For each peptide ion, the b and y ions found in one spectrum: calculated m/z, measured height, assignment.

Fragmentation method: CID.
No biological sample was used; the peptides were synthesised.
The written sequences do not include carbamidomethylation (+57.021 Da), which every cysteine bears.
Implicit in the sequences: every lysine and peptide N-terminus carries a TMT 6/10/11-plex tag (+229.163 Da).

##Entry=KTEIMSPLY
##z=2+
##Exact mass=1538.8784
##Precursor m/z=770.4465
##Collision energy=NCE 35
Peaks
1148.6749, 54 [b6] | 1061.6429, 29 [b5] | 930.6024, 13 [b4] | 817.5184, 8 [b3] | 688.4758, 9 [b2] | 679.9095, 100 [b8 2+] | 623.3675, 19 [b7 2+] | 587.4281, 5 [b1] |
574.8411, 66 [b6 2+] | 531.3251, 33 [b5 2+] | 479.2500, 6 [y4] | 465.8049, 17 [b4 2+] | 392.2180, 17 [y3] | 295.1652, 2 [y2]

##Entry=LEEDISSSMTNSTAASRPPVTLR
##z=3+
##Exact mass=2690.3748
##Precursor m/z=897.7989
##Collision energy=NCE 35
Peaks
1695.7944, 1 [b14] | 1523.7097, 1 [b12] | 1436.6776, 3 [b11] | 1322.6348, 6 [b10] | 1259.1388, 33 [b22 2+] | 1221.5870, 7 [b9] | 1202.5968, 17 [b21 2+] | 1175.0712, 30 [y22 2+] |
1168.6797, 1 [y11] | 1152.0730, 12 [b20 2+] | 1110.5499, 34 [y21 2+] | 1102.5388, 2 [b19 2+] | 1090.5465, 10 [b8] | 1067.6320, 2 [y10] | 1054.0123, 3 [b18 2+] | 1046.0286, 27 [y20 2+] |
1005.4860, 45 [b17 2+] | 1003.5145, 8 [b7] | 996.5949, 7 [y9] | 988.5151, 100 [y19 2+] | 931.9731, 13 [y18 2+] | 925.5578, 2 [y8] | 916.4825, 15 [b6] | 888.4571, 31 [y17 2+] |
844.9410, 8 [y16 2+] | 838.5258, 3 [y7] | 829.4504, 24 [b5] | 801.4250, 11 [y15 2+] | 735.9048, 4 [y14 2+] | 716.3664, 78 [b4] | 685.3810, 3 [y13 2+] | 682.4246, 59 [y6] |
628.3595, 3 [y12 2+] | 601.3395, 15 [b3] | 585.3719, 5 [y5] | 534.3196, 2 [y10 2+] | 498.8011, 2 [y9 2+] | 488.3191, 1 [y4] | 472.2969, 20 [b2] | 463.2825, 1 [y8 2+] |
389.2507, 4 [y3] | 343.2543, 10 [b1] | 341.7159, 2 [y6 2+]

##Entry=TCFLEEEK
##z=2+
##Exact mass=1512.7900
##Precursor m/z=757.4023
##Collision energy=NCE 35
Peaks
1183.5867, 61 [y7] | 1138.5288, 76 [b7] | 1023.5560, 56 [y6] | 1009.4862, 87 [b6] | 880.4436, 100 [b5] | 876.4876, 72 [y5] | 763.4035, 29 [y4] | 751.4010, 3 [b4] |
638.3170, 84 [b3] | 634.3609, 88 [y3] | 505.3183, 67 [y2] | 491.2485, 36 [b2] | 382.2054, 2 [y4 2+] | 376.2757, 60 [y1] | 331.2179, 22 [b1]

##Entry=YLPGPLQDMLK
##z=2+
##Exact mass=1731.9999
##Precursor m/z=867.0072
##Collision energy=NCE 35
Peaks
1357.7388, 6 [b10] | 1340.7809, 10 [y10] | 1244.6547, 2 [b9] | 1227.6969, 100 [y9] | 1130.6440, 8 [y8] | 1113.6141, 19 [b8] | 1073.6227, 8 [y7] | 998.5872, 3 [b7] |
735.4272, 14 [y4] | 670.8941, 15 [y10 2+] | 660.3918, 6 [b4] | 620.4003, 30 [y3] | 614.3521, 17 [y9 2+] | 603.3704, 2 [b3] | 537.3149, 2 [y7 2+] | 506.3176, 54 [b2] |
489.3598, 9 [y2] | 393.2336, 37 [b1] | 376.2757, 11 [y1]

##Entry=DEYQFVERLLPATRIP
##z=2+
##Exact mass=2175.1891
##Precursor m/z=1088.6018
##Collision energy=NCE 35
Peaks
1832.0065, 2 [y15] | 1791.9479, 1 [b13] | 1522.8103, 8 [b10] | 1411.8420, 1 [y12] | 1296.6422, 4 [b8] | 1165.7052, 2 [y10] | 1140.5410, 12 [b7] | 1036.6626, 12 [y9] |
1031.0702, 27 [b15 2+] | 1011.4985, 15 [b6] | 974.5281, 23 [b14 2+] | 916.5069, 100 [y15 2+] | 912.4301, 5 [b5] | 896.4776, 3 [b13 2+] | 880.5615, 5 [y8] | 851.9856, 29 [y14 2+] |
845.9537, 5 [b12 2+] | 767.4774, 4 [y7] | 765.3616, 5 [b4] | 761.9088, 7 [b10 2+] | 654.3933, 10 [y6] | 648.8247, 2 [b8 2+] | 637.3031, 2 [b3] | 518.8349, 4 [y9 2+] |
486.3035, 2 [y4] | 474.2397, 4 [b2] | 345.1971, 5 [b1]

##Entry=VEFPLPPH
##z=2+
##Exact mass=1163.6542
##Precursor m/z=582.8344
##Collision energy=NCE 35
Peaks
1009.5920, 6 [b7] | 912.5392, 5 [b6] | 815.4865, 100 [b5] | 707.3875, 4 [y6] | 702.4024, 4 [b4] | 605.3496, 10 [b3] | 560.3191, 11 [y5] | 463.2664, 1 [y4] |
458.2812, 7 [b2] | 350.1823, 45 [y3] | 329.2386, 1 [b1] | 253.1295, 6 [y2]